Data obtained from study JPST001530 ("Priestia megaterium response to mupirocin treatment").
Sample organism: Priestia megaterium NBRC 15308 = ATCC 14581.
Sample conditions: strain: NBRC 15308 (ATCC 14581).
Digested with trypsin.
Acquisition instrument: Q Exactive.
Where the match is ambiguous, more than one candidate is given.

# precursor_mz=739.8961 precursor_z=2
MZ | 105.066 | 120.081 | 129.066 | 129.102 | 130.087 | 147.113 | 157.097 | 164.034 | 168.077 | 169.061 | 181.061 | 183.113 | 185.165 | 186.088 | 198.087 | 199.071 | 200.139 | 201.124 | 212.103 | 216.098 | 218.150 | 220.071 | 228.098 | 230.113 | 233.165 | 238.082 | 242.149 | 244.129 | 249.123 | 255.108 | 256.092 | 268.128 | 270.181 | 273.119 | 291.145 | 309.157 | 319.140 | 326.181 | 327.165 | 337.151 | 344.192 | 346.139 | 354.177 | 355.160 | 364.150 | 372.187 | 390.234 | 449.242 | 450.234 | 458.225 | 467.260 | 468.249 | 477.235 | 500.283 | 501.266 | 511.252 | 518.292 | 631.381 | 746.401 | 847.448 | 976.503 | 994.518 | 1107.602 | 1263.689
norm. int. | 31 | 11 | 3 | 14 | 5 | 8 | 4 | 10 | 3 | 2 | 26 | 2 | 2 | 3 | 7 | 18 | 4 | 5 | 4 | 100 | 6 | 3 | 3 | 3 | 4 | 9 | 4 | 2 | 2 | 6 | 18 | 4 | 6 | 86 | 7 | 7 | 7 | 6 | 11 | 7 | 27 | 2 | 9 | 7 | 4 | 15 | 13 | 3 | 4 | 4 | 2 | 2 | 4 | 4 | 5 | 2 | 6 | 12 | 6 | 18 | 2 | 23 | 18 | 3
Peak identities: b2 216.098, b3 273.119, a4 344.192, y9 994.518, b2-NH3 199.071, y10 1107.602, b3-NH3 256.092, y8 847.448, b4 372.187, y1-H2O 129.102, y4 390.234, y6 631.381, imm(F) 120.081, b4-H2O 354.177, y1 147.113, b2-H2O 198.087, b4-NH3 355.160, y7 746.401, y5 518.292, b3-H2O 255.108, int GVI 270.181, y2 218.150, y1-NH3 130.087, y2-NH3 201.124, y5-NH3 501.266, int FTD 364.150, int IQ 242.149, int GV 157.097, int IFTD 477.235, int TDIQ 458.225, int QT-H2O 212.103, y5-H2O 500.283, y2-H2O 200.139, int QG 186.088, y12 1263.689, int QT 230.113, y9-H2O 976.503, b5-NH3 468.249, int FTD-H2O 346.139, b5-H2O 467.260, int FT 249.123, int TAA 244.129
Ranked matches:
#1 SQGVIFTDIQTAAK (confidence 99%)
Modified residues: none; Formula: C65H107N17O22; Theoretical neutral mass: 1477.7777 Da; Error: -0.0 ppm; Matched intensity: 76%; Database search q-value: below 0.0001; From protein: FeS assembly protein SufD (sufD, A0A0B6AN83); Position in protein: 110-123; Organism: Priestia megaterium; Neutral mass: 1477.778 Da